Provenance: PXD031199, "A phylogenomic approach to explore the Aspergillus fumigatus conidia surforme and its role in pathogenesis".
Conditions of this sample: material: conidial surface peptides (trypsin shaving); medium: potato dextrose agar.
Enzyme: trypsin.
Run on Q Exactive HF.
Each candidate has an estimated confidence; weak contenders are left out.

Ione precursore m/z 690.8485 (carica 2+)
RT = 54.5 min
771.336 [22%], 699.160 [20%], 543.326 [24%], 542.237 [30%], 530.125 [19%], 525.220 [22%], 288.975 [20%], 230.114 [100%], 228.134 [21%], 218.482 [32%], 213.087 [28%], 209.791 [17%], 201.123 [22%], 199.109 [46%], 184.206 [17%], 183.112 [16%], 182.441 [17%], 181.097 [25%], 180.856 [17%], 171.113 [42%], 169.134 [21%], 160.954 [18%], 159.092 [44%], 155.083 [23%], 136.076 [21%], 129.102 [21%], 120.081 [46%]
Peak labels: y2 +PN (230.11), y7 (771.34), b2 +IG (171.11), b3 +G (228.13), y2-NH3 (213.09), int PGWNS (542.24), Imm-W (159.09)
Sequence: IGGAPTIPGWNSPN
Estimated confidence: 65%
Precursor neutral mass: 1379.682 Da